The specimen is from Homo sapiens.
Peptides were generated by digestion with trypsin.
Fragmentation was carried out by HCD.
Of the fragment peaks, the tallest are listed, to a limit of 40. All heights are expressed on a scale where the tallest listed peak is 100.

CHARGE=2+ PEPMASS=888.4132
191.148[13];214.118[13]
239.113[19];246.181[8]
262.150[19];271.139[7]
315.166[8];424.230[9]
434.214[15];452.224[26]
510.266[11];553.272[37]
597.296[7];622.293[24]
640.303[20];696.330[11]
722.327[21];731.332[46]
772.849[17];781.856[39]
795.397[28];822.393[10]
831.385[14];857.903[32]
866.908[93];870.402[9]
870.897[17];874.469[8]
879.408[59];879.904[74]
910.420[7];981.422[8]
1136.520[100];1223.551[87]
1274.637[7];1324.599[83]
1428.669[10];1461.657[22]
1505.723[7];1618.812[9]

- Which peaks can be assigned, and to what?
  b2: 214.118
int. TH: 239.113
y2: 262.150
b3: 315.166
a4: 424.230
b4-H2O: 434.214
b4: 452.224
b5: 553.272
b6-H2O: 622.293
b6: 640.303
y6: 696.330
y13-H2O^2+: 722.327
y13^2+: 731.332
y14-H2O^2+: 772.849
y14^2+: 781.856
y7: 795.397
y15^2+: 831.385
p-H2O^2+: 879.408
p-NH3^2+: 879.904
y8: 910.420
b9: 981.422
y10: 1136.520
y11: 1223.551
y12: 1324.599
y13: 1461.657

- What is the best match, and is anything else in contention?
  #1 [Carbamyl]-AVTHTSPEDVSFAESR (prob. 0.99)

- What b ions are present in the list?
  b2, b3, b4, b5, b6 and b9.

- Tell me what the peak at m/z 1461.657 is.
  The ion at m/z 1461.657 is y13, corresponding to the last 13 residues (HTSPEDVSFAESR), charge 1+.

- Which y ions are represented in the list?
  y2, y6, y7, y8, y10, y11, y12, y13, y14 and y15.

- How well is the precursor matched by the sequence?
  The calculated m/z is 888.4134, so the error is -0.2 ppm.